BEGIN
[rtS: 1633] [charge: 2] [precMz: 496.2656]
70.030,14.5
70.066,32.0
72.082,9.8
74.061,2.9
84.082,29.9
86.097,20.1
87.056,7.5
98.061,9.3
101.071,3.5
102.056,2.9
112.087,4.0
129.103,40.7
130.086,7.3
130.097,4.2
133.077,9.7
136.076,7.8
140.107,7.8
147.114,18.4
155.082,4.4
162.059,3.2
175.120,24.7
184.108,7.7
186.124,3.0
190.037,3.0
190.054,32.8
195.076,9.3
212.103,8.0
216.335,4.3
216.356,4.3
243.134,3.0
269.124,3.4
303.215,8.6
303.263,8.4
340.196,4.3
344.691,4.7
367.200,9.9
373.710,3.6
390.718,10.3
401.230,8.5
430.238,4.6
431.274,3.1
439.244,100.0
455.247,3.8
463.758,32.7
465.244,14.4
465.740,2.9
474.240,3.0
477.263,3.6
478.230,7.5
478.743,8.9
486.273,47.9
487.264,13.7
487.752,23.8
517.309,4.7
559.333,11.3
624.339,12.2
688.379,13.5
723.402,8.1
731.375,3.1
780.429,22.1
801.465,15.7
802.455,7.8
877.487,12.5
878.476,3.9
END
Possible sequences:
1. NPGVKEGYK (confidence 0.99)
PTMs: none
Theoretical neutral mass: 990.5134 Da
Error: +3.2 ppm
Share of listed intensity explained: 53%
Cleavages seen: 6 of 8
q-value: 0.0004
Source protein: Bifunctional phosphoribosylaminoimidazole carboxylase/phosphoribosylaminoimidazole succinocarboxamide synthetase (PAICS, P22234)
Taxon: Homo sapiens
Order not fixed by the main ion series: K5-E6, G7-Y8
Peaks accounted for: 439.244 y8++, 129.103 y1-H2O, 70.066 immonium P, 84.082 immonium K-NH3, 487.752 precursor-NH3++, 780.429 y7, 147.114 y1, 487.264 precursor-H2O++, 877.487 y8, 624.339 y5, 390.718 y7++, 367.200 y3, 72.082 immonium V, 195.076 b2-NH3, 723.402 y6, 212.103 b2, 136.076 immonium Y, 184.108 a2, 87.056 a1, 478.230 y4-H2O, 130.086 y1-NH3, 430.238 y8-H2O++, 155.082 int PG, 269.124 b3, 102.056 immonium E

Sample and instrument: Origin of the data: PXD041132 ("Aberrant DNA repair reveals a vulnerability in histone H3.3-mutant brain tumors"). The sample material stems from Homo sapiens. Protein digestion was performed with trypsin. Fragment spectra were generated by HCD and measured on Q Exactive HF.